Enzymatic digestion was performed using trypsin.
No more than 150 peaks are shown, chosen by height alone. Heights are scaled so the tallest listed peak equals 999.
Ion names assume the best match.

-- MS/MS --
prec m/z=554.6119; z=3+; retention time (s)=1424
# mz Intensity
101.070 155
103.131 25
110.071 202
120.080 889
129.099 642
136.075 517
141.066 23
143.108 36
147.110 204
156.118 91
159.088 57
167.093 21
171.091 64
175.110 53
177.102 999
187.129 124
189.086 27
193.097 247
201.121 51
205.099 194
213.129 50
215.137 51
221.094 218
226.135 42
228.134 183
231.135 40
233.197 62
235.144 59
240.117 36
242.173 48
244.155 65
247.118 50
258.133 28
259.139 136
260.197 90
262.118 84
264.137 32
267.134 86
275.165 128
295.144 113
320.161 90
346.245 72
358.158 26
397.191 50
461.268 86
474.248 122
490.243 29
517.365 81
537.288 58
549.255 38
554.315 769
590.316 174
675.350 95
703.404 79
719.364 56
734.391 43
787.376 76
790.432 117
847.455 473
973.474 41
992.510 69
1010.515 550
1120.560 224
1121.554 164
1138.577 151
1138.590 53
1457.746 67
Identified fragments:
147.11  y1 +K
346.25  y3 +AK
461.27  y4 +D
231.14  y4(2+)
590.32  y5 +E
703.40  y6 +I
790.43  y7 +S
847.46  y8 +G
1010.52  y9 +Y
1138.58  y10 +Q
1457.75  y13 +GYV
205.10  b2 +GF
262.12  b3 +G
992.51  y9-H2O
1120.56  y10-H2O
177.10  a2
193.10  int GY-CO
221.09  int GY
228.13  int VQ
320.16  int GYV
101.07  immonium Q
120.08  immonium F
136.08  immonium Y
1121.55  y10-H2O 13C
Best candidate: GFGYVQYGSIEDAKK (0.99)
Mods: none
Formula: C76H112N18O24
Calculated mass: 1660.8097 Da
Share of listed intensity explained: 60%
Backbone bonds with an ion: 11 of 14
Observed mass: 1660.814 Da
Order not shown by the fragments: G1-F2, Y4-V5, A13-K14